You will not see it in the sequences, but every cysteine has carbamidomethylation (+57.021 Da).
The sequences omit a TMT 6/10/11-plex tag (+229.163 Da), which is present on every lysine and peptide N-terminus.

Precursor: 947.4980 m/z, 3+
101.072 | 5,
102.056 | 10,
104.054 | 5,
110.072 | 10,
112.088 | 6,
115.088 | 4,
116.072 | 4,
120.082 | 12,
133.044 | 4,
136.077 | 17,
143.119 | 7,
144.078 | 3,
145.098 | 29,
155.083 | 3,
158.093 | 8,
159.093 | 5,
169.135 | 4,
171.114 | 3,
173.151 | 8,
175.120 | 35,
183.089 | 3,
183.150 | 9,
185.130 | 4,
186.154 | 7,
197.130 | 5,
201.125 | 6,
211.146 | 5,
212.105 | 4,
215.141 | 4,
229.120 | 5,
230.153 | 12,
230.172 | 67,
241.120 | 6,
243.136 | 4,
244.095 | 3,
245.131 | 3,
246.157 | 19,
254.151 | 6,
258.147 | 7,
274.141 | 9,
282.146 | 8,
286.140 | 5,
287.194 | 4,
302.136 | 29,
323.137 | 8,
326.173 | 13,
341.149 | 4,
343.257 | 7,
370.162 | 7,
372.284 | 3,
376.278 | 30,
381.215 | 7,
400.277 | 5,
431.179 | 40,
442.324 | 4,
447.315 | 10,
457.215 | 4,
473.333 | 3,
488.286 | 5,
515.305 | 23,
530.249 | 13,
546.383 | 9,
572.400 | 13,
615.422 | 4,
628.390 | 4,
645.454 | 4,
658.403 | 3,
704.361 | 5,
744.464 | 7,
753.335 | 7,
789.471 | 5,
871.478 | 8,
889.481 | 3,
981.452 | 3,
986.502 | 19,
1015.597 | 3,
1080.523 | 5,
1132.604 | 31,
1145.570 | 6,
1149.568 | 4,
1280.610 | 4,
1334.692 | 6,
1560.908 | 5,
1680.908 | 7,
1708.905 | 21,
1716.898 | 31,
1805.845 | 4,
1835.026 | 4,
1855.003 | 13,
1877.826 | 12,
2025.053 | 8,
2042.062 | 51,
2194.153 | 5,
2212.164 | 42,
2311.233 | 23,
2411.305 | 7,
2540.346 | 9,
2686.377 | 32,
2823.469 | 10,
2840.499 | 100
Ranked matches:
- GLDLGADDYMAKPFALSELEAR (very strong, 99%)
Modifications: only the fixed ones
Calculated mass: 2839.4832 Da
Bonds covered: 13 of 21
Precursor neutral mass: 2839.472 Da
Ion assignments: 102.056 is imm E, 104.054 is imm M, 112.088 is imm R-NH3, 120.082 is imm F, 136.077 is imm Y, 158.093 is y1-NH3+, 175.120 is y1+, 230.172 is whole tag, 244.095 is int. GAD, 246.157 is y2+, 286.140 is int. DLG, 287.194 is b1+, 372.284 is a2+, 400.277 is b2+, 488.286 is y4+, 515.305 is b3+, 628.390 is b4+, 704.361 is y6+, 871.478 is b7+, 986.502 is b8+, 1132.604 is y10+, 1149.568 is b9+, 1280.610 is b10+, 1560.908 is y12+, 1680.908 is a12+, 1708.905 is b12+, 1855.003 is y14+, 2840.499 is parent+

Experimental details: Sample origin: Cupriavidus necator H16. Sample details: strain: H16; material: cells. The protease here was trypsin. Analysis was carried out on Q Exactive. Fragment peaks have been charge-reduced to 1+ wherever their charge could be determined.